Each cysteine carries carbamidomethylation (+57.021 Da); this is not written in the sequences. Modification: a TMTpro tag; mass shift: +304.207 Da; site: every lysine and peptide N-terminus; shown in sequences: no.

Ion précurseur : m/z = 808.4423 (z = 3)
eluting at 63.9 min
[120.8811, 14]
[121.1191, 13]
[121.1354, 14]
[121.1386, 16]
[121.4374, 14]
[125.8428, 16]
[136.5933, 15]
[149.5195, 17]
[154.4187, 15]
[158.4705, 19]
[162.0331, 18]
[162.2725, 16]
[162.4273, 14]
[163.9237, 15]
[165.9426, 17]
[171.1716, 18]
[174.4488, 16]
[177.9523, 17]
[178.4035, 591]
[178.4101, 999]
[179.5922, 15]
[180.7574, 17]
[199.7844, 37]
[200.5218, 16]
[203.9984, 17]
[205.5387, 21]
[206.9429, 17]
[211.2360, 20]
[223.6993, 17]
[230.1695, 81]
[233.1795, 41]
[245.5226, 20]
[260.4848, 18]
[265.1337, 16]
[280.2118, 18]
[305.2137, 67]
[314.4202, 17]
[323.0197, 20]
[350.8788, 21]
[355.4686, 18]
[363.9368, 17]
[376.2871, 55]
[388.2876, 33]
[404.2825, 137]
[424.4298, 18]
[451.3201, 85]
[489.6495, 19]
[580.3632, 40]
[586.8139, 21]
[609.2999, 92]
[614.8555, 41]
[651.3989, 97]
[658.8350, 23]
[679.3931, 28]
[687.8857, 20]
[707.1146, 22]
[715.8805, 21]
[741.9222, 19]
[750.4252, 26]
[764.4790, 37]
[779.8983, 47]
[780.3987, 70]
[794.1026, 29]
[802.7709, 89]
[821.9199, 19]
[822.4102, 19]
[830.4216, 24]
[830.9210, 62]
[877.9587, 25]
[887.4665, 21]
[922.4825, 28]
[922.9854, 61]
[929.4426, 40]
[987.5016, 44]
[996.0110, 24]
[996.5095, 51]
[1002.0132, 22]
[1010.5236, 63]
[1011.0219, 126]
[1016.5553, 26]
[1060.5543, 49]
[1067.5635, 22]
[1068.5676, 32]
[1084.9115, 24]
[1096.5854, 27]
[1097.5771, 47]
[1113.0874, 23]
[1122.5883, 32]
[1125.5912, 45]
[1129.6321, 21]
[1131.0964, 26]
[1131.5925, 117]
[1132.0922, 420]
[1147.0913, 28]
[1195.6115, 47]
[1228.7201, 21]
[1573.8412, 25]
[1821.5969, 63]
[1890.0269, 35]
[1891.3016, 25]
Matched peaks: 451.3201 (y1); 580.3632 (y2); 651.3989 (y3); 764.4790 (y4); 1016.5553 (y6); 1129.6321 (y7); 1228.7201 (y8); 614.8555 (y8(2+)); 1010.5236 (y16(2+)); 404.2825 (b1); 679.3931 (b4); 750.4252 (b5); 1195.6115 (b9); 1002.0132 (y16-NH3(2+)); 376.2871 (a1); 802.7709 (p-NH3(3+)); 305.2137 (cleaved tag); 1011.0219 (y16(2+) M+1)
Candidates:
- VSSTATTQDVIETLAEK + a sodium ion in place of a proton (+21.982 Da) (site open) (0.90)
Protein match: Afadin (AFDN, P55196)
Species: Homo sapiens
Measured neutral mass: 2422.305 Da

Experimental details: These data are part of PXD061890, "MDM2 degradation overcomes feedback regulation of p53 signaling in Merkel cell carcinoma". The sample derives from Homo sapiens. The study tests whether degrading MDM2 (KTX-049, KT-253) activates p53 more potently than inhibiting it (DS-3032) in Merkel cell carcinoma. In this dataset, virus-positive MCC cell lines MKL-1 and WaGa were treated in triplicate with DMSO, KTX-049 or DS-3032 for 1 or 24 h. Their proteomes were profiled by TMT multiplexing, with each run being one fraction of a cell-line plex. Protease for the digest: trypsin. Setup: Orbitrap Fusion Lumos, HCD.